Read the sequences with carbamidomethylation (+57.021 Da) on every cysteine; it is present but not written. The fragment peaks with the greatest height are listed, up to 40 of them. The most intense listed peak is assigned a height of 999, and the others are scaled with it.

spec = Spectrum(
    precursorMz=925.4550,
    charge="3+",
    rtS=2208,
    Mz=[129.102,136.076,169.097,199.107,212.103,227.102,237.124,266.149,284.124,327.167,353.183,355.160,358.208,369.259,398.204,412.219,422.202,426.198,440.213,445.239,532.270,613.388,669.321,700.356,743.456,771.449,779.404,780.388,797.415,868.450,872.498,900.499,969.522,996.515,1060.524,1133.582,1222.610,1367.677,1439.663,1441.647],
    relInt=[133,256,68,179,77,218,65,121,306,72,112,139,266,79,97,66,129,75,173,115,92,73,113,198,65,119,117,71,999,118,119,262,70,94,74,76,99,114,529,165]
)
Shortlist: {"IVRLMSAECTYDLPEGAAPPASSPNK": "very strong"}
Modified residues: only the fixed ones | Molecular formula: C119H192N32O40S2 | Mass error: +0.6 ppm | Backbone bonds with an ion: 14 of 25 | Measured neutral mass: 2773.343 Da | Order not shown by the fragments: I1-R3, L4-M5, S6-A7, T10-D12, P14-E15, G16-A17, P20-A21, P24-K26
Fragment ions:
mz,ion
129.102,y1-H2O
136.076,immonium Y
169.097,internal AP
199.107,internal PE-CO
212.103,internal PN
227.102,internal PE
266.149,internal APP
284.124,internal PEG
353.183,internal PPAS
355.160,internal PEGA
358.208,y3
369.259,b3
426.198,internal PEGAA
440.213,internal PPASS
445.239,y4
532.270,y5
613.388,b5
700.356,y7
743.456,a7
771.449,b7
779.404,y8-H2O
780.388,y8-NH3
797.415,y8
868.450,y9
872.498,a8
900.499,b8
996.515,y11
1060.524,b9
1222.610,y13
1439.663,b12

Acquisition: The sample: run type: standard. Fragmentation by HCD. These are synthetic peptides, not a digest.